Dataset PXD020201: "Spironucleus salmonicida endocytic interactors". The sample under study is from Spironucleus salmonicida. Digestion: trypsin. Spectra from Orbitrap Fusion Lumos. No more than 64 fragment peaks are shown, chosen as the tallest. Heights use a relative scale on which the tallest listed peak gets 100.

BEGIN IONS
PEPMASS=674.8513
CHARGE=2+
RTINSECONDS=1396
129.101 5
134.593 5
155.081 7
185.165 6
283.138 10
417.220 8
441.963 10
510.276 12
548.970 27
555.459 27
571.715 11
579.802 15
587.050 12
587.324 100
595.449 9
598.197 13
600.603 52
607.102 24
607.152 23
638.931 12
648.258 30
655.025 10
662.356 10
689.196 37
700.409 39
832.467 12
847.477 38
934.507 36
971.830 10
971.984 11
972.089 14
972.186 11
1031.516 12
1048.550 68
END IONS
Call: ATQNSFIGLQNR
P(correct): 0.99
Mods: none; Formula: C57H93N19O19; Mass error: -1.1 ppm; Explained intensity: 46%; Bond coverage: 6 of 11; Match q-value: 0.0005; Organism: Spironucleus salmonicida; Neutral mass: 1347.688 Da; Order not fixed by the main ion series: A1-Q3, G8-L9, Q10-R12
Peak labels: 417.220 y3, 587.324 y5, 700.409 y6, 847.477 y7, 934.507 y8, 1048.550 y9, 1031.516 y9-NH3, 579.802 y10-H2O²⁺, 155.081 b2-H2O, 283.138 b3-H2O